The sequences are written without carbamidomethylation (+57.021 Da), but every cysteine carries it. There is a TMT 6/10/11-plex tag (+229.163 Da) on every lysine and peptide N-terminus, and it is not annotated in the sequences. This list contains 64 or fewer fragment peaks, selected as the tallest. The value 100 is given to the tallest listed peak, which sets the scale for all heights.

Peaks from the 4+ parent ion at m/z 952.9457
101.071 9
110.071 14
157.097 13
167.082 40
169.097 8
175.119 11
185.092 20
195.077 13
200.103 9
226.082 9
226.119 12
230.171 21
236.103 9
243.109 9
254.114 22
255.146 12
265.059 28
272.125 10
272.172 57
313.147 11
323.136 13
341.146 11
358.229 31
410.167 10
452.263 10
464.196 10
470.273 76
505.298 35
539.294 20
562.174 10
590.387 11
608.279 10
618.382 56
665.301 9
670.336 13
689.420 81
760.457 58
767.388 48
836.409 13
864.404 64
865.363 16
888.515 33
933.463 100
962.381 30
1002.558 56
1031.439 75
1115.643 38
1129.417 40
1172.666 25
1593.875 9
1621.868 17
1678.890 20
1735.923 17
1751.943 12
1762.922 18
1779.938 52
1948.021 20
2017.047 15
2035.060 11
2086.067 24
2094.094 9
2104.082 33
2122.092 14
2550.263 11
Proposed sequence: QFIAAQNLGPASGHGTPASSPSSSSLPS[+79.9663]PMS[+79.9663]PTPR - confident
Modifications: phosphorylation on S28 and phosphorylation on S31; Molecular formula: C154[13C]4H253N44[15N]O58P2S; Matched intensity: 78%; Protein: Palladin (PALLD, Q8WX93); Location: 736-770; Protein's organism: Homo sapiens; Neutral mass: 3807.754 Da; Residues whose order the peaks leave open: P10-H14, P17-A18, P21-L26, P27-S28, P29-S31, P32-T33
Ions assigned:
imm. Q 101.07
imm. H 110.07
internal-SP-CO 157.10
internal-SP-H2O 167.08
internal-PA 169.10
y1 175.12
internal-SP 185.09
internal-AQ 200.10
internal-GPA 226.12
cleaved tag 230.17
internal-QN 243.11
internal-SSP-H2O 254.11
y2-NH3 255.15
internal-PS[+79.9663] 265.06
internal-SSP 272.13
y2 272.17
b1 358.23
y4-H2O 452.26
y4 470.27
b2 505.30
y5-H3PO4 539.29
a3 590.39
b3 618.38
y6-H3PO4 670.34
b4 689.42
b5 760.46
y7-H3PO4 767.39
y7 865.36
b6 888.52
b7 1002.56
y9-H3PO4 1031.44
b8 1115.64
y9 1129.42
b9 1172.67
a14 1593.88
b14 1621.87
b15 1678.89
a16 1751.94
b16-NH3 1762.92
b16 1779.94
b18 1948.02
b19-H2O 2017.05
b19 2035.06
a20 2094.09
b20-H2O 2104.08
b20 2122.09
b25-NH3 2550.26

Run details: Sample origin: Homo sapiens. Experimental condition: strain: iPSC line with NKX2-1 GFP and SFTPC tdTomato reporters; material: iPSC-derived alveolar epithelial type 2 cells; genotype: doxycycline-inducible KRAS G12D in AAVS1; extract: phosphopeptide enrichment; tmt mix: doxycycline vs vehicle. Enzymatic digestion was performed using trypsin. MS instrument: Q Exactive HF-X. Processing: isotope clusters collapsed and converted to charge 1; other peaks left as measured.